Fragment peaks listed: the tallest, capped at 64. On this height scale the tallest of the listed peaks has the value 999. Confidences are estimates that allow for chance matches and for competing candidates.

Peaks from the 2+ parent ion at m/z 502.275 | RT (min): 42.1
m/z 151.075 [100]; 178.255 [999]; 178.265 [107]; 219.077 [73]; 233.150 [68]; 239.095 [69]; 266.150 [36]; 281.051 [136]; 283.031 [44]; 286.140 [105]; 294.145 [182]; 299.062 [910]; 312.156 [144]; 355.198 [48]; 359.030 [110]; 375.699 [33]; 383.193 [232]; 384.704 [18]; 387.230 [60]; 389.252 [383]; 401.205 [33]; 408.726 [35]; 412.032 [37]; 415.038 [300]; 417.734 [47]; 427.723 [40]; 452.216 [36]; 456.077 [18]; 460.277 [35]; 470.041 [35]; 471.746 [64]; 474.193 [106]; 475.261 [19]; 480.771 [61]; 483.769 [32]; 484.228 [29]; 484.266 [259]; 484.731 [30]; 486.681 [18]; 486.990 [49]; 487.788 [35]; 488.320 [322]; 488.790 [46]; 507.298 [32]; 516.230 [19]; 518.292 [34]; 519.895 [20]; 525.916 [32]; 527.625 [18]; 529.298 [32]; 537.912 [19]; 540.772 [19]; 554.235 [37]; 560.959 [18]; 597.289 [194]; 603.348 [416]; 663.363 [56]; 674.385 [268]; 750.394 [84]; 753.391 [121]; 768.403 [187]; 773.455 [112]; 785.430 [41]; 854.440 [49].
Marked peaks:
233.150  y_2
389.252  y_3
488.320  y_4
603.348  y_5
674.385  y_6
773.455  y_7
387.230  y_7^2
401.205  b_4
516.230  b_5
312.156  b_3-H2O
383.193  b_4-H2O
597.289  b_6-H2O
753.391  b_7-H2O
854.440  b_8-H2O
427.723  b_8-H2O^2
286.140  int(VAD)
Proposed peptide: ETVADVRTL
How sure: 0.99
Runners-up: none found
Formula: C42H74N12O16 | Intensity explained: 35% | Bond coverage: 6 of 8 | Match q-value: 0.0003 | Protein's organism: Homo sapiens | Precursor neutral mass: 1002.535 Da | Order taken from the database: E1-T2, T8-L9

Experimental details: The specimen is from Homo sapiens. Experimental condition: material: brain tumor tissue; clinical group: medulloblastoma; extract: HLA class I immunoprecipitation (W6/32). Protease treatment was omitted before the peptides were measured. Instrument: Orbitrap Fusion Lumos (fragmentation by CID).